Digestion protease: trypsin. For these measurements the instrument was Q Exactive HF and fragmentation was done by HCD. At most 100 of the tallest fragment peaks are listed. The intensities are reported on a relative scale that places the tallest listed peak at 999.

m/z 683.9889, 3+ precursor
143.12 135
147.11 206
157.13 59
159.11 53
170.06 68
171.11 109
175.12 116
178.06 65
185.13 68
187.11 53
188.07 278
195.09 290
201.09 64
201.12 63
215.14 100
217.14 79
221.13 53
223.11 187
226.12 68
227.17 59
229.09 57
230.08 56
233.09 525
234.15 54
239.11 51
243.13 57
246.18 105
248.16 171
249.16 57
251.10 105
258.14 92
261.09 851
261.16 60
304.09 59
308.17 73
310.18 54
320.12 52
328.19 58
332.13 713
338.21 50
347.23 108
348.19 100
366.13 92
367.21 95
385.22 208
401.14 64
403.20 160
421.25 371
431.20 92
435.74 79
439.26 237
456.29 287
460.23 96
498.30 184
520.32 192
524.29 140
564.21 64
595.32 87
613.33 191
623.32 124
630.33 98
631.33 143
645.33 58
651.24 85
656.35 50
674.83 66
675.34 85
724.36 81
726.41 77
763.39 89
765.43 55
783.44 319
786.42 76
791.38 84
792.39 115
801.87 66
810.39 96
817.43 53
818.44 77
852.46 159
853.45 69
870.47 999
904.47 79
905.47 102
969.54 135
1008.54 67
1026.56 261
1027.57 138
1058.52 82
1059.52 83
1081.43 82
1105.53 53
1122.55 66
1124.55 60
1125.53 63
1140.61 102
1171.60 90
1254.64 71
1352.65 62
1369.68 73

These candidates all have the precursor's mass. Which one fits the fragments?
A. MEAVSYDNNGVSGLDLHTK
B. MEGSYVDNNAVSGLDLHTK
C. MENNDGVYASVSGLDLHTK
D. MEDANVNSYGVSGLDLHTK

Which one? A, MEAVSYDNNGVSGLDLHTK.

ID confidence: confident, 99%
Ions assigned: 143.12: AV-28 internal, 147.11: y1, 159.11: VS-28 internal, 171.11: AV internal, 187.11: VS internal, 201.09: EA internal, 223.11: SY-28 internal, 229.09: NN internal, 230.08: DN internal, 233.09: a2, 239.11: HT internal, 248.16: y2, 251.10: SY internal, 258.14: AVS internal, 261.09: b2, 332.13: b3, 366.13: SYD internal, 367.21: y3-18, 385.22: y3, 401.14: DNNG internal, 403.20: a4, 431.20: b4, 435.74: y8^2, 498.30: y4, 595.32: y5-18, 613.33: y5, 726.41: y6, 765.43: y7-18, 783.44: y7, 801.87: y15-17^2, 810.39: y15^2, 852.46: y8-18, 870.47: y8, 969.54: y9, 1008.54: y10-18, 1026.56: y10, 1081.43: b10, 1140.61: y11, 1254.64: y12, 1352.65: y13-17, 1369.68: y13